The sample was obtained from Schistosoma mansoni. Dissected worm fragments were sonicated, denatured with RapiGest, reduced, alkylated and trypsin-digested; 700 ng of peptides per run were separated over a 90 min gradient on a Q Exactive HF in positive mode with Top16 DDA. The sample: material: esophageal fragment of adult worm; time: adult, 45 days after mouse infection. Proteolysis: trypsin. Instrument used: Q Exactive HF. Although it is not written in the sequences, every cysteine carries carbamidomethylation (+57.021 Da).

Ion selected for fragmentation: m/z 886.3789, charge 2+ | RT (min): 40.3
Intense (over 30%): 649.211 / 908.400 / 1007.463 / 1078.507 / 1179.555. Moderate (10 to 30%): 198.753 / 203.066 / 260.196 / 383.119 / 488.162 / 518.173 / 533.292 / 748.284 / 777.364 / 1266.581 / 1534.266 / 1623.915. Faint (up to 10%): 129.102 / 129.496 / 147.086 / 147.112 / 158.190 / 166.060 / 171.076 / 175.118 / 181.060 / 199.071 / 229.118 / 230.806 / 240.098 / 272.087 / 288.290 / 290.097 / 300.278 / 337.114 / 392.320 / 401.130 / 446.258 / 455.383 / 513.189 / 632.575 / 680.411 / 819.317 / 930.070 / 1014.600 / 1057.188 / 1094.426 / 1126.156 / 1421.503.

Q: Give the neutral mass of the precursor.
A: 1770.743 Da, where the mass equals 2 times (m/z − 1.00728).

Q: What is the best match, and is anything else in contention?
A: ESSDSSTAVMEDSADIK (firm)

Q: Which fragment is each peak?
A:
m/z 147.112: y1
m/z 260.196: y2
m/z 446.258: y4
m/z 533.292: y5
m/z 777.364: y7
m/z 908.400: y8
m/z 1007.463: y9
m/z 1078.507: y10
m/z 1179.555: y11
m/z 1266.581: y12
m/z 129.102: y1-H2O
m/z 199.071: b2-H2O
m/z 401.130: b4-H2O
m/z 488.162: b5-H2O
m/z 203.066: internal SD
m/z 229.118: internal DI
m/z 272.087: internal SSD-H2O
m/z 290.097: internal SSD